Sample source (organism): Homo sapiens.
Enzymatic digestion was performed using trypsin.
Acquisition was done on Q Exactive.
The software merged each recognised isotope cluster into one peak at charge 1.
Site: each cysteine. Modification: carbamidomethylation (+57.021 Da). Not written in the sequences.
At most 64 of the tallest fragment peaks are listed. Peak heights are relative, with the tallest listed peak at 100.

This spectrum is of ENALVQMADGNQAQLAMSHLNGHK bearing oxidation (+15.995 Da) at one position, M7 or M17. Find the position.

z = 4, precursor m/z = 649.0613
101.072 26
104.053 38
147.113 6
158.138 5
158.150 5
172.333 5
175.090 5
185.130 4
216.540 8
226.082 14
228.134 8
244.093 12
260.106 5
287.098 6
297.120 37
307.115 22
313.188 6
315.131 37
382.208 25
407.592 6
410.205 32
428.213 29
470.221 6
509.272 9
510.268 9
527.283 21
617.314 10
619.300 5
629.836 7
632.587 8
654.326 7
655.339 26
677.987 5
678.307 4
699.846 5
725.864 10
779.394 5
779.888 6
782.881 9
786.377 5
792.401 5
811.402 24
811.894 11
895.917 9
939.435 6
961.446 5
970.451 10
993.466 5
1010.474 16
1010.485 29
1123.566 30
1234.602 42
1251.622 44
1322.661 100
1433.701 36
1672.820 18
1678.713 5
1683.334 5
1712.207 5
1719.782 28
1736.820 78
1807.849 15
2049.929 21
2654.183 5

The modified residue is M17: ENALVQMADGNQAQLAM[Oxidation]SHLNGHK. The fragment evidence, y11 at 1251.622, y12 at 1322.661 and y16 at 1736.820, agrees with M17 but not with M7.

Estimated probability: 99%
Annotation: immonium Q at 101.072; immonium M at 104.053; y1 at 147.113; internal AL at 185.130; b2-H2O at 226.082; internal VQ at 228.134; b2 at 244.093; internal QM at 260.106; internal DGN at 287.098; b3-H2O at 297.120; internal AQL at 313.188; b3 at 315.131; b4-H2O at 410.205; b4 at 428.213; y8(2+) at 470.221; b5-H2O at 509.272; b5 at 527.283; y11-H2O(2+) at 617.314; b6 at 655.339; y13(2+) at 725.864; y15-CH4SO(2+) at 779.394; y14(2+) at 782.881; b7 at 786.377; y7 at 792.401; y15(2+) at 811.402; y17-NH3(2+) at 895.917; y8 at 939.435; y18-NH3(2+) at 961.446; y9-NH3 at 993.466; y9 at 1010.485; y10 at 1123.566; y11-NH3 at 1234.602; y11 at 1251.622; y12 at 1322.661; y13-NH3 at 1433.701; y16-CH4SO at 1672.820; y16-NH3 at 1719.782; y16 at 1736.820; y17 at 1807.849; y19-NH3 at 2049.929